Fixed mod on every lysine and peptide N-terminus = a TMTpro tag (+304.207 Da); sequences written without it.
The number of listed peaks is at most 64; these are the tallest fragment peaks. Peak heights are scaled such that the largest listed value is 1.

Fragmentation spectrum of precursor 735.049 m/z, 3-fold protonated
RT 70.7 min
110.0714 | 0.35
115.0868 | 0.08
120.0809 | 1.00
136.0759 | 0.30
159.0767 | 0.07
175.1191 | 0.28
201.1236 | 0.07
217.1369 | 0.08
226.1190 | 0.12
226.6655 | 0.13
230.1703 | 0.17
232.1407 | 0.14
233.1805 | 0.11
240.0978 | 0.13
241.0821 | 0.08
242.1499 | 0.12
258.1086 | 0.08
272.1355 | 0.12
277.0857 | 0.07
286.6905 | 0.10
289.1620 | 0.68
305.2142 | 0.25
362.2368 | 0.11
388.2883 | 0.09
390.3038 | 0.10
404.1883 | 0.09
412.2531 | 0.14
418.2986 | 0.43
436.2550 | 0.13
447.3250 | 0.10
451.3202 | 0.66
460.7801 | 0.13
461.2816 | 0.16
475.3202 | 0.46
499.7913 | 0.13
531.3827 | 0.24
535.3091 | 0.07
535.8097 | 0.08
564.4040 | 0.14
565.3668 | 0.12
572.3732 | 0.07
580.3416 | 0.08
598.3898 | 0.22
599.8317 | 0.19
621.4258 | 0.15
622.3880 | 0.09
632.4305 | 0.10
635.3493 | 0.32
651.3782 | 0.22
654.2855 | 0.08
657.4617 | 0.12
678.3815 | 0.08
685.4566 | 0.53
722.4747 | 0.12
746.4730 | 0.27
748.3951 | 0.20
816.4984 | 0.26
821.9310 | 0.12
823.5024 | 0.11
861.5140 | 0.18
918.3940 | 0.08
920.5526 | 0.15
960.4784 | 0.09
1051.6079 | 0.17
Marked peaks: {"y1": 175.12, "y2": 289.16, "y3": 404.19, "y5": 654.29, "y7": 918.39, "b1": 362.24, "b2": 475.32, "b3": 572.37, "b4": 685.46, "b5": 816.50, "y2-NH3": 272.14, "a2": 447.33, "a4": 657.46, "immonium Y": 136.08, "intact tag": 305.21}
Proposed peptide: GLPLMIQIDTYSYN(+0.98)NR
Confidence: 99%
Modifications: deamidation on N14; Molecular formula: C92[13C]7H156N22[15N]2O30S; Calculated monoisotopic mass: 2202.1315 Da; Bond coverage: 10 of 15; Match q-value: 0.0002; From protein: Grainyhead-like protein 2 homolog (GRHL2, Q6ISB3); Residues: 386-401; Neutral mass: 2202.125 Da; Order taken from the database: I6-D9, T10-Y11, S12-Y13

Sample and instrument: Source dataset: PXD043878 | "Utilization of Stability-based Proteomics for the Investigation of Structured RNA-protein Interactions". Sample origin: Homo sapiens. Conditions of this sample: strain: LNCaP; material: nuclear lysate. The proteins were cleaved with trypsin. Instrument: Orbitrap Exploris 480; fragmentation: HCD.